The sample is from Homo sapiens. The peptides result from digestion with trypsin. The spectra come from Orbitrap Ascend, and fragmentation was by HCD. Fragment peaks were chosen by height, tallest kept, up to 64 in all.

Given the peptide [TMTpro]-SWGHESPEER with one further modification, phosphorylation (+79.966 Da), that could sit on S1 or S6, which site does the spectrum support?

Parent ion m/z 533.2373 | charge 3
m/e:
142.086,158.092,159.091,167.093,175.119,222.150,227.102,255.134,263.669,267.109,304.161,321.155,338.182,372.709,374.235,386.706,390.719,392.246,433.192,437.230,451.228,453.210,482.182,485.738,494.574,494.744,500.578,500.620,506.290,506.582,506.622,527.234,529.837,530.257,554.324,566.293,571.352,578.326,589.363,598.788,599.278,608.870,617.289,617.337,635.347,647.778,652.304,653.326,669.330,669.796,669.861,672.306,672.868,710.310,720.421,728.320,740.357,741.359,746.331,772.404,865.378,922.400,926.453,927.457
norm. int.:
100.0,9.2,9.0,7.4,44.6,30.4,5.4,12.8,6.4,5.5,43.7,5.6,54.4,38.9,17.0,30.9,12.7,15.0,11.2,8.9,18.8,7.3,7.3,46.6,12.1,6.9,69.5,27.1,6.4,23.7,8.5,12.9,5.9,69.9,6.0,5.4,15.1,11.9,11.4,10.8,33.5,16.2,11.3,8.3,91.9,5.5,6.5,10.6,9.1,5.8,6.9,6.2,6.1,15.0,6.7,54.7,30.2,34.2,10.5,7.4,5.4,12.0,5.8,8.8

The modification is assigned to S6: [TMTpro]-SWGHES[Phospho]PEER. Evidence: b4^2+ at 386.706, b5^2+ at 451.228 and b3 at 635.347. Fits S6. Does not fit S1.

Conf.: 99%
Fragment assignments:
ion	m/z
y1	175.119
y2	304.161
y4	530.257
y7^2+	482.182
b1	392.246
b2	578.326
b3	635.347
b4	772.404
b4^2+	386.706
b5^2+	451.228
b8^2+	647.778
y1-NH3	158.092
y5-H3PO4	599.278
y6-H3PO4	728.320
y7-H3PO4	865.378
y7-H3PO4^2+	433.192
y8-H3PO4	922.400
b3-H2O	617.337
b6-H3PO4^2+	485.738
b8-H3PO4^2+	598.788
prec-H3PO4^3+	500.578
prec-H2O^3+	527.234
PE internal	227.102
HE internal	267.109
W immonium	159.091